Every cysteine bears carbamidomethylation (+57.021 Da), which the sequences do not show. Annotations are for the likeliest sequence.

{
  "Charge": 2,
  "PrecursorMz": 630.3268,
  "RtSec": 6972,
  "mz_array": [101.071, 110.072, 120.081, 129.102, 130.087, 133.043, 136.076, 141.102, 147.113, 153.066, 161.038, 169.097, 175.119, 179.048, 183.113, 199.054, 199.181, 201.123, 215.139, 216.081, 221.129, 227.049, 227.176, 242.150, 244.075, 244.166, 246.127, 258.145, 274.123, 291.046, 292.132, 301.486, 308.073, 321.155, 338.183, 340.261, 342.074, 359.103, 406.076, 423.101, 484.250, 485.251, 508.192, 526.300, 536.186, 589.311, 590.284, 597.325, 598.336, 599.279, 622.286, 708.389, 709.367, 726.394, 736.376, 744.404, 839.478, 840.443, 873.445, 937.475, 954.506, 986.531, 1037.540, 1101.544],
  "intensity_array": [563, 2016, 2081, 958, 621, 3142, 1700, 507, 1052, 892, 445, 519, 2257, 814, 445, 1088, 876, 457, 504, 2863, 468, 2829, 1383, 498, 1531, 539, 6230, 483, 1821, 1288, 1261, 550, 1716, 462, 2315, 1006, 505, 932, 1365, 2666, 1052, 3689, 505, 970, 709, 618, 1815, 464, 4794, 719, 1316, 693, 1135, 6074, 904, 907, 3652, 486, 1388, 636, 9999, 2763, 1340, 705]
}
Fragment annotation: 147.113 (y(1) +K); 484.250 (y(4) +HAE); 744.404 (y(6) +FL); 873.445 (y(7) +E); 986.531 (y(8) +I); 274.123 (b(2) +CI); 129.102 (y(1)-H2O); 130.087 (y(1)-NH3); 258.145 (y(2)-H2O); 726.394 (y(6)-H2O); 485.251 (y(8)-NH3²⁺); 133.043 (a(1)); 246.127 (a(2)); 110.072 (imm H); 120.081 (imm F)
Proposed peptide: CIIEFLHAEK 99%
Formula: C57H90N14O16S; Calculated monoisotopic mass: 1258.6380 Da; Precursor error: +0.8 ppm; Bond coverage: 5 of 9; Source protein: Serine/threonine-protein kinase VRK1 (VRK1, A0A8V0YTL9); Protein positions: 415-424; Observed mass: 1258.639 Da; Order not fixed by the main ion series: C1-I2, F5-L6, H7-E9

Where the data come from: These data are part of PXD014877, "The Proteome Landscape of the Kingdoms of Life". For digestion, trypsin was used. Fragment spectra were generated by HCD and measured on Q Exactive.